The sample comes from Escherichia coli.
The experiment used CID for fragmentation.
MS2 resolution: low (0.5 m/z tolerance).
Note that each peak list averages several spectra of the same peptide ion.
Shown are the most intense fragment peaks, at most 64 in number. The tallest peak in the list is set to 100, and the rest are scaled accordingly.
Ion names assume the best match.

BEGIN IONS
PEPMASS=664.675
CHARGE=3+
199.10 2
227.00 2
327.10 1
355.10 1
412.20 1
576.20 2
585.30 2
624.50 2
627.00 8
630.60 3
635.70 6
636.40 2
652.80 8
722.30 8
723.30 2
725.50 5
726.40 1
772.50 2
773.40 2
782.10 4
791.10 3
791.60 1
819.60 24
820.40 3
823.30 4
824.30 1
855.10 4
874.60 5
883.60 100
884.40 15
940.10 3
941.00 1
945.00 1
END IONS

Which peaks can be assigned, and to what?
| m/z | ion |
|---|---|
| 772.50 | y6 |
| 725.50 | y12++ |
| 791.10 | y13++ +M |
| 819.60 | y14++ +G |
| 855.10 | y15++ +A |
| 883.60 | y16++ +G |
| 940.10 | y17++ +L |
| 627.00 | y17+++ |
| 630.60 | b7 |
| 782.10 | y13-H2O++ |
| 874.60 | y16-H2O++ |

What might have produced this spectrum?
LLGAGMSDYLAKPIEEER, 99%

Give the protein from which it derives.
Signal transduction histidine-protein kinase BarA (barA, P0AEC5), residues 759 to 776.

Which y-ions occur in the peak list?
y6, y12, y13, y14, y15, y16 and y17.

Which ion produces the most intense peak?
m/z 883.60 is due to y16++, that is, the last 16 residues (GAGMSDYLAKPIEEER), charge 2+.

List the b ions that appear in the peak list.
b7.